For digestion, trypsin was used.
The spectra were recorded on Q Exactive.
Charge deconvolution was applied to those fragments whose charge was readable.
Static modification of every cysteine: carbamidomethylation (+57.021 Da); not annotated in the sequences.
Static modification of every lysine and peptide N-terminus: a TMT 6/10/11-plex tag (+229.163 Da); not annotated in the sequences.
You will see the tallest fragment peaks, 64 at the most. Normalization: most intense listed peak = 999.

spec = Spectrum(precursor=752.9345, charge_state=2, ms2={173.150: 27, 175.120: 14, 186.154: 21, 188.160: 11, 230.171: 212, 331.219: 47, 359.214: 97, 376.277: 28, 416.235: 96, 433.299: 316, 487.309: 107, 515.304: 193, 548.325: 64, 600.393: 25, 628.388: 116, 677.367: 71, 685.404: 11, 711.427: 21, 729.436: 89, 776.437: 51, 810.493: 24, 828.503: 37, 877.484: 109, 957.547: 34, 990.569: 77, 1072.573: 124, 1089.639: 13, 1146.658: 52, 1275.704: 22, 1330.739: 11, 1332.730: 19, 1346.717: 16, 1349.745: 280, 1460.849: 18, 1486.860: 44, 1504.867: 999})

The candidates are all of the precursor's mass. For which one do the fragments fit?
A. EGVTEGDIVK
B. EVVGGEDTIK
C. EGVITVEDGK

Candidate C, EGVITVEDGK. Count of matched b and y ions: 7 for A, 3 for B and 17 for C.

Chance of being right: 99%
Fragment assignments:
230.171 → whole tag
331.219 → a1+
359.214 → b1+
376.277 → y1+
416.235 → b2+
433.299 → y2+
487.309 → a3+
515.304 → b3+
548.325 → y3+
600.393 → a4+
628.388 → b4+
677.367 → y4+
711.427 → b5-H2O+
729.436 → b5+
776.437 → y5+
810.493 → b6-H2O+
828.503 → b6+
877.484 → y6+
957.547 → b7+
990.569 → y7+
1072.573 → b8+
1089.639 → y8+
1146.658 → y9+
1504.867 → p+